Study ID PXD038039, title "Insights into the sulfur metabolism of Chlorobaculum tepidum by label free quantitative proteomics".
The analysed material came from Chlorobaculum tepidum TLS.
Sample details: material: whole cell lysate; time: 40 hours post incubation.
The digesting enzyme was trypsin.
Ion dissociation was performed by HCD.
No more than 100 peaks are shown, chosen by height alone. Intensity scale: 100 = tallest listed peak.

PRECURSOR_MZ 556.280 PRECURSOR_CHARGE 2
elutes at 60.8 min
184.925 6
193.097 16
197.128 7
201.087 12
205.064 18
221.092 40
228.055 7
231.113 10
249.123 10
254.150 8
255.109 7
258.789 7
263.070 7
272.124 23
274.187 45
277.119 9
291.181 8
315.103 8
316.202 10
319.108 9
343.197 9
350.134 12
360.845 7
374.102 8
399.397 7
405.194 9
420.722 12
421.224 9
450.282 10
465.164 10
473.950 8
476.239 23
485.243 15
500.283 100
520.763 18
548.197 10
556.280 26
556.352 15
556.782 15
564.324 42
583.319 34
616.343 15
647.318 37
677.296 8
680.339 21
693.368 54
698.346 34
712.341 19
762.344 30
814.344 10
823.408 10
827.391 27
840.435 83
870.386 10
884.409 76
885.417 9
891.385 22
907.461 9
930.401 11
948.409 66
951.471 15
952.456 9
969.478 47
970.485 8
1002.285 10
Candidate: AAEFENFRK
Match confidence: firm, 99%
Other possibilities: -
Theoretical neutral mass: 1110.5458 Da
Bonds covered: 6 of 8
Observed mass: 1110.545 Da
Marked peaks: 272.124 = b3, 420.722 = y6++, 421.224 = y6++ M+1, 450.282 = y3, 476.239 = y7-H2O++, 485.243 = y7++, 520.763 = y8++, 556.280 = prec++, 556.782 = prec++ M+1, 564.324 = y4, 693.368 = y5, 823.408 = y6-NH3, 840.435 = y6, 951.471 = y7-H2O, 952.456 = y7-NH3, 969.478 = y7, 970.485 = y7 M+1
Apparently also in the isolation window: YGEDM(ox)PEVR [z=2] - 221.092 = b2, 274.187 = y2, 350.134 = b3, 465.164 = b4, 500.283 = y4, 647.318 = y5, 762.344 = y6, 891.385 = y7, 948.409 = y8